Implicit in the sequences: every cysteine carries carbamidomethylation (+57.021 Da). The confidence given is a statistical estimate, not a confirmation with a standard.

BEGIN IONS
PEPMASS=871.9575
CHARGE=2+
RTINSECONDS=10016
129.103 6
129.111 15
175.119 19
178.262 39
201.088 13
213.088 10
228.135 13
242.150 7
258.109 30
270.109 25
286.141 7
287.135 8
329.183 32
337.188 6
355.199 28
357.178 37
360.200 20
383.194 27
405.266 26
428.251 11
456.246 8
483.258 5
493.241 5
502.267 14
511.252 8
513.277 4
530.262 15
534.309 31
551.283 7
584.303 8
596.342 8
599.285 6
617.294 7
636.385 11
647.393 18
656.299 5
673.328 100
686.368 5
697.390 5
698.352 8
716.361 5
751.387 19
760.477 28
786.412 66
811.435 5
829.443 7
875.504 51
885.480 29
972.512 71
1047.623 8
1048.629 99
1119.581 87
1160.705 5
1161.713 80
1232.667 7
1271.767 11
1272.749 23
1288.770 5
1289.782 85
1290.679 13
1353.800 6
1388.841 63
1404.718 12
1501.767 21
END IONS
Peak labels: 175.119 -> y1 +R, 360.200 -> y3 +NA, 673.328 -> y6 +PTD, 786.412 -> y7 +L, 885.480 -> y8 +V, 972.512 -> y9 +S, 1119.581 -> y10 +F, 1232.667 -> y11 +L, 1404.718 -> y13 +DG, 1501.767 -> y14 +P, 751.387 -> y14(2+), 242.150 -> b3 +AGI, 511.252 -> b6 +PDG, 656.299 -> y6-NH3, 551.283 -> y10-H2O(2+), 493.241 -> b6-H2O, 483.258 -> a6, 270.109 -> PDG internal, 286.141 -> DGL internal, 383.194 -> GIPD internal, 530.262 -> PDGLF internal, 617.294 -> PDGLFS internal
Leading candidate: AGIPDGLFSVLPTDNAR
Est. probability: 99%
Mass error: +0.3 ppm
Intensity explained: 39%
Bonds covered: 10 of 16
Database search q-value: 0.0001

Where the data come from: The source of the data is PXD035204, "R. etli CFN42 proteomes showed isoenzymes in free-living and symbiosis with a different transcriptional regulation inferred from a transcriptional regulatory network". Species of origin: Rhizobium etli CFN 42. Sample conditions: strain: CFN42; material: free-living cells; setting: free-living culture; time: 6 h growth; medium: minimal medium with ammonium chloride and succinate. Proteins were subjected to digestion with trypsin. Recorded with HCD fragmentation (instrument: LTQ).